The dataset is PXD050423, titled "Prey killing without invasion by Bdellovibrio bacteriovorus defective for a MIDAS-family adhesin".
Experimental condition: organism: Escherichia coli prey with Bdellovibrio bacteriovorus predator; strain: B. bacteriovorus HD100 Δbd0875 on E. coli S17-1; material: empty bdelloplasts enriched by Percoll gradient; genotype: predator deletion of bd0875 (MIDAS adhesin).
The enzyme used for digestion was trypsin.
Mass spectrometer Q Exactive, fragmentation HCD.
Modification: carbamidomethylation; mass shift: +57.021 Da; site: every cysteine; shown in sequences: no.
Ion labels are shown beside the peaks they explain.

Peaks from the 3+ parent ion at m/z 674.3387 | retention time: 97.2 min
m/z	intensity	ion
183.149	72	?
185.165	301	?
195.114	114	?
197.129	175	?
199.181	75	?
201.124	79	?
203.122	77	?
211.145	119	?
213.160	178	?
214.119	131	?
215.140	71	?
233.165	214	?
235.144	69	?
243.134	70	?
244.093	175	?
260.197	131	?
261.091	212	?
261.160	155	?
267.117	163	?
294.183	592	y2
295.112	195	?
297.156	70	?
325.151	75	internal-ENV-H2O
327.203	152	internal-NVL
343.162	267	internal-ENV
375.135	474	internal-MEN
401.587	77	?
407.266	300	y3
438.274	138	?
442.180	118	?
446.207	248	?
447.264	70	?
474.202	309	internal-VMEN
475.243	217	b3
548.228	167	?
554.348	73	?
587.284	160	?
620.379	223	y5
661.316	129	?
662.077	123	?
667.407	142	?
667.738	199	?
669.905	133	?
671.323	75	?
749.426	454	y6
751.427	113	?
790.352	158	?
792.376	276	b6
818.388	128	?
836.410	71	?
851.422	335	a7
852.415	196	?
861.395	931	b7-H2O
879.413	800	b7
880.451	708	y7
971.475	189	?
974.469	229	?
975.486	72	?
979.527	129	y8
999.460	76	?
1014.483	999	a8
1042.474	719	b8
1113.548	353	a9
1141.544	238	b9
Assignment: (+43.01)-FQRPYGSYVMENVLFK
Estimated probability: 80%
Runners-up: nothing close